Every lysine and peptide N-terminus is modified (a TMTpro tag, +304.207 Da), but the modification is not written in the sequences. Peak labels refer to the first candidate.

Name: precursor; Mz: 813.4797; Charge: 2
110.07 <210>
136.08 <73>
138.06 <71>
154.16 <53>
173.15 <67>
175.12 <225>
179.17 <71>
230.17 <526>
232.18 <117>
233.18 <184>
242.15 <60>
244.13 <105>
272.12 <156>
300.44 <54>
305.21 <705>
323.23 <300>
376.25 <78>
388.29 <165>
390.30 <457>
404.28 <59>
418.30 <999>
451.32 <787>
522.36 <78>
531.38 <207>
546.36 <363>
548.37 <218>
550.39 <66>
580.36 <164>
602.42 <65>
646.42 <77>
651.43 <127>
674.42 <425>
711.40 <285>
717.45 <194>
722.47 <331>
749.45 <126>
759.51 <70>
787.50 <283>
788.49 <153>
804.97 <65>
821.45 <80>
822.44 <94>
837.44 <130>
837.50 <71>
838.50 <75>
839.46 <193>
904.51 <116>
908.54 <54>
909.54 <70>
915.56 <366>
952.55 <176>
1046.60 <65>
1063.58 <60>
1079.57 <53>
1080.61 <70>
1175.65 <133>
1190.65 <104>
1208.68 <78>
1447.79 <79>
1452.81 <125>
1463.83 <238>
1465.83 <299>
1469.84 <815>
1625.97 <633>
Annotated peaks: internal-QL = 242.15, cleaved tag = 305.21, a1 = 390.30, b1 = 418.30, y1 = 451.32, b2 = 546.36, y2 = 580.36, a3 = 646.42, b3 = 674.42, y3 = 711.40, a4 = 759.51, b4 = 787.50, parent-17^2 = 804.97, y4-18 = 821.45, y4-17 = 822.44, y4 = 839.46, b5 = 915.56, y5 = 952.55, b6 = 1046.60, y6-17 = 1063.58, y6 = 1080.61, b7 = 1175.65, y7-18 = 1190.65, y7 = 1208.68
Peptide matches:
1) LQQLQMEK	0.99
Mods: only the fixed ones | Formula: C59[13C]14H126N14[15N]4O20S | Calculated mass: 1624.9468 Da | Error: -1.2 ppm | Backbone bonds with an ion: 7 of 7 | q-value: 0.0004 | Source protein: Transcriptional coactivator YAP1 (YAP1, P46937) | Location: 308-315 | Measured neutral mass: 1624.945 Da

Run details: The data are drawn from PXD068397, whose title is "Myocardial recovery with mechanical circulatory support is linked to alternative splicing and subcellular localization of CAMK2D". The sample derives from Homo sapiens. The protease used was trypsin. For these measurements the instrument was Q Exactive HF-X. Fragment peaks have been charge-reduced to 1+ wherever their charge could be determined.